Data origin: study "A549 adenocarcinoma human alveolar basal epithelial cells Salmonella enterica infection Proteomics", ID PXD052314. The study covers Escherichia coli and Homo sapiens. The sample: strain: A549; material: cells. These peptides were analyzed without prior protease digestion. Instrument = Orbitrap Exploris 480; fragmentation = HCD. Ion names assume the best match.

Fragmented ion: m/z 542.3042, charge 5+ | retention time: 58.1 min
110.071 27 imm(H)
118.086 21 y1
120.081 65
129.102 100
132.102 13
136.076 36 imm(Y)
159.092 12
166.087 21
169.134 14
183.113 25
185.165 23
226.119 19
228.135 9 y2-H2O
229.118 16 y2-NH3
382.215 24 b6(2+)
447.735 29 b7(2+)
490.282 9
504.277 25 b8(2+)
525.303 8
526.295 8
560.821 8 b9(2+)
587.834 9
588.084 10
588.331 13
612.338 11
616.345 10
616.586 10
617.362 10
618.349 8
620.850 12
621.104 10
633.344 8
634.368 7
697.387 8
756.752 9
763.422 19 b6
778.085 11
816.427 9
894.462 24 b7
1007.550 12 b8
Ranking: {"NHRLLEMILNKPGLKYKPVCNQV": "probable"}
Modified residues: none; Molecular formula: C121H203N35O31S2; Theoretical neutral mass: 2706.4826 Da; From protein: Aldo-keto reductase family 1 member C2 (AKR1C2, P52895); Protein positions: 169-191; Protein's organism: Homo sapiens; Measured neutral mass: 2706.485 Da